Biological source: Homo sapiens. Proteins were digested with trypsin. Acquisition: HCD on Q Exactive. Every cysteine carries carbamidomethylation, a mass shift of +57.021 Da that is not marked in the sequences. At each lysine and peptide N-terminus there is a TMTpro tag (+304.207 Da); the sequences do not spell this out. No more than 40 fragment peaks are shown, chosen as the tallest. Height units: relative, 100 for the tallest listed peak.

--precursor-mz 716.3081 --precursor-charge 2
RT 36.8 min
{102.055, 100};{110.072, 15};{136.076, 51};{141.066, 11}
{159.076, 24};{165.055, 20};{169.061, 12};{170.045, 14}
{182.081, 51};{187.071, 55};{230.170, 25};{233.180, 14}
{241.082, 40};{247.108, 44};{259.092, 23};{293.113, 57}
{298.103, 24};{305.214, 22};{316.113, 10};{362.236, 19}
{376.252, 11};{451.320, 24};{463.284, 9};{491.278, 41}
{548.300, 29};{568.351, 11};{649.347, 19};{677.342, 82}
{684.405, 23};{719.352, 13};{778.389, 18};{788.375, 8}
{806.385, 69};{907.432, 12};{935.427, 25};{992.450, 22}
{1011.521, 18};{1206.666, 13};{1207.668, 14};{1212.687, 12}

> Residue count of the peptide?
The peptide is 10 residues long.

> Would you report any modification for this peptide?
No reportable modification.

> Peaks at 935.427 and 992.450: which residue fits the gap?
Difference 57.023, in line with glycine (G) (residue mass 57.021).

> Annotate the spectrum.
182.081 → y1 +Y
362.236 → b1 +G
491.278 → b2 +E
548.300 → b3 +G
677.342 → b4 +E
806.385 → b5 +E
935.427 → b6 +E
992.450 → b7 +G
293.113 → y2-H2O
788.375 → b5-H2O
463.284 → a2
649.347 → a4
778.389 → a5
907.432 → a6
159.076 → internal-EG-CO
169.061 → internal-EG-H2O
187.071 → internal-EG
241.082 → internal-EE-H2O
259.092 → internal-EE
298.103 → internal-EGE-H2O
316.113 → internal-EGE
102.055 → immonium E
136.076 → immonium Y
305.214 → whole tag

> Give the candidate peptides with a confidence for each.
GEGEEEGEEY - high, 99%

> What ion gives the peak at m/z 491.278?
Ion: b2. m/z: 491.278. Corresponds to the first 2 residues (GE), charge 1+.

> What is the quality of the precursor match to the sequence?
Calc. m/z 716.3078, error +0.5 ppm.